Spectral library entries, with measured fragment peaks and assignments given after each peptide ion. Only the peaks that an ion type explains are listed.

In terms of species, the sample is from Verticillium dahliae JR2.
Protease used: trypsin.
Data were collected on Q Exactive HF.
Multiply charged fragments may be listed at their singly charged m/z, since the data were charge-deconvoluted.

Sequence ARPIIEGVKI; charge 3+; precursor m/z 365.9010
mz=551.366 height=157 annotation=b5
mz=545.327 height=134 annotation=y5
mz=527.321 height=107 annotation=y5-H2O
mz=523.373 height=167 annotation=a5
mz=438.282 height=999 annotation=b4
mz=416.288 height=130 annotation=y4
mz=414.235 height=23 annotation=int EGVK
mz=410.288 height=404 annotation=a4
mz=359.268 height=19 annotation=y3
mz=325.198 height=19 annotation=b3
mz=260.197 height=334 annotation=y2
mz=243.170 height=70 annotation=y2-NH3
mz=243.135 height=25 annotation=int IE
mz=228.171 height=57 annotation=int VK
mz=228.146 height=116 annotation=b2
mz=215.139 height=93 annotation=int IE-CO
mz=211.120 height=114 annotation=b2-NH3
mz=187.071 height=25 annotation=int EG
mz=132.102 height=37 annotation=y1
mz=102.055 height=149 annotation=E immonium
mz=86.097 height=961 annotation=L/I immonium
mz=84.081 height=153 annotation=K-NH3 immonium
mz=84.045 height=91 annotation=E-H2O immonium
ID confidence: very high

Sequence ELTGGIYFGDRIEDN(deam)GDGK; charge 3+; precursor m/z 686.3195
mz=1814.823 height=435 annotation=y17
mz=1713.767 height=518 annotation=y16
mz=1656.757 height=319 annotation=y15
mz=1599.725 height=183 annotation=y14
mz=1486.645 height=999 annotation=y13
mz=1323.580 height=412 annotation=y12
mz=1176.514 height=198 annotation=y11
mz=1004.473 height=81 annotation=y9
mz=606.234 height=82 annotation=y6
mz=491.209 height=261 annotation=y5
mz=440.214 height=271 annotation=b5-H2O
mz=383.193 height=115 annotation=b4-H2O
mz=376.182 height=374 annotation=y4
mz=326.172 height=126 annotation=b3-H2O
mz=243.134 height=142 annotation=b2
mz=225.123 height=122 annotation=b2-H2O
mz=216.098 height=161 annotation=int TGG
mz=215.139 height=756 annotation=a2
mz=204.134 height=466 annotation=y2
mz=147.113 height=75 annotation=y1
ID confidence: very high

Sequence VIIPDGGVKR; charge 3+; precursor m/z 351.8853
mz=728.405 height=999 annotation=y7
mz=710.391 height=88 annotation=y7-H2O
mz=631.353 height=376 annotation=y6
mz=516.325 height=323 annotation=y5
mz=421.246 height=47 annotation=y8++
mz=316.179 height=45 annotation=y6++
mz=303.213 height=15 annotation=y2
mz=258.666 height=82 annotation=y5++
mz=227.175 height=15 annotation=int II
mz=213.160 height=187 annotation=b2
mz=213.087 height=100 annotation=int PD
mz=199.181 height=183 annotation=int II-CO
mz=185.165 height=559 annotation=a2
mz=185.092 height=66 annotation=int PD-CO
mz=175.119 height=163 annotation=y1
mz=86.097 height=802 annotation=L/I immonium
mz=84.081 height=76 annotation=K-NH3 immonium
ID confidence: very high